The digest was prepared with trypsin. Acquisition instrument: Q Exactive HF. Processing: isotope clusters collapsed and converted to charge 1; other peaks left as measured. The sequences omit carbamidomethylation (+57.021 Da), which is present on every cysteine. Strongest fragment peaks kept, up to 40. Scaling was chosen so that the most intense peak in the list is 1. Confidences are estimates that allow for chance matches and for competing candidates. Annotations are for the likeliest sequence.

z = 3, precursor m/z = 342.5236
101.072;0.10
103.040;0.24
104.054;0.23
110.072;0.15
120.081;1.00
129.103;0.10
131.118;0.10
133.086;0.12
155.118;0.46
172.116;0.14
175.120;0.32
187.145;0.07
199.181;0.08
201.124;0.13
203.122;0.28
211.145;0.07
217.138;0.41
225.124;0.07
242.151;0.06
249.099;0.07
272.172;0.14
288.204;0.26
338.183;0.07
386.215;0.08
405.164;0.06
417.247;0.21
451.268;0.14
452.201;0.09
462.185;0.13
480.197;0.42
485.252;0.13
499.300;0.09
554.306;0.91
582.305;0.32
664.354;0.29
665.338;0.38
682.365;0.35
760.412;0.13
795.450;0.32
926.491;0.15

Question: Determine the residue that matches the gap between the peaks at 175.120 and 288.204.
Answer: gap=113.084; residue=leucine or isoleucine (L/I); residue mass=113.084

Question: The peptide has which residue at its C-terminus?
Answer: Arginine (R).

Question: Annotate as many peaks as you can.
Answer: 101.072 (imm Q) | 104.054 (imm M) | 110.072 (imm H) | 175.120 (y1) | 203.122 (a2) | 242.151 (int LQ) | 288.204 (y2) | 417.247 (y3) | 554.306 (y4) | 664.354 (y5-H2O) | 665.338 (y5-NH3) | 682.365 (y5) | 795.450 (y6) | 926.491 (y7)

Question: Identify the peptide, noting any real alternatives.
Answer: VMLQHELR
Confidence: high, 99%